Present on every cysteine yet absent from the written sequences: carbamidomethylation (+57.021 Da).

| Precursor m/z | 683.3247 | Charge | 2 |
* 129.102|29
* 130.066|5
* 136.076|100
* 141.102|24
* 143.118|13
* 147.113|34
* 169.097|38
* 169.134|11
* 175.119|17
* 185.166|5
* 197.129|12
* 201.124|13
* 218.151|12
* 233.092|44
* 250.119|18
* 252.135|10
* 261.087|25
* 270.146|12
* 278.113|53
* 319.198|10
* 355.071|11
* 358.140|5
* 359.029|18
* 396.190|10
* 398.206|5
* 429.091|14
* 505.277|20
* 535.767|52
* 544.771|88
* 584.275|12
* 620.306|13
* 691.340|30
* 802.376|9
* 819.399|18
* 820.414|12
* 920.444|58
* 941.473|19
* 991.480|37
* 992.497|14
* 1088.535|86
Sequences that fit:
- YNPATQADWTAK | 99%
Mods: none; Elemental formula: C61H88N16O20; Monoisotopic mass: 1364.6361 Da; Share of listed intensity explained: 79%; Cleavages seen: 10 of 11; Protein match: Myosin-10 (MYH10, P35580); Location: 22-33; Species: Homo sapiens; Observed mass: 1364.635 Da
Fragment annotation: 147.113 (y1+) | 218.151 (y2+) | 319.198 (y3+) | 505.277 (y4+) | 620.306 (y5+) | 691.340 (y6+) | 819.399 (y7+) | 920.444 (y8+) | 991.480 (y9+) | 1088.535 (y10+) | 544.771 (y10++) | 278.113 (b2+) | 129.102 (y1-H2O+) | 201.124 (y2-NH3+) | 802.376 (y7-NH3+) | 535.767 (y10-H2O++) | 261.087 (b2-NH3+) | 358.140 (b3-NH3+) | 250.119 (a2+) | 141.102 (int(PA-CO)) | 169.097 (int(PA)) | 252.135 (int(PAT-H2O)) | 270.146 (int(PAT)) | 398.206 (int(PATQ)) | 136.076 (Y immonium)

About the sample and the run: Species sampled: Homo sapiens. Conditions of this sample: run type: fraction series; strain: Hep3B; material: cells; health: hepatocellular carcinoma; method: Q Exactive, data-dependent LC-MS/MS; fraction: fraction 1. Frag. method: HCD.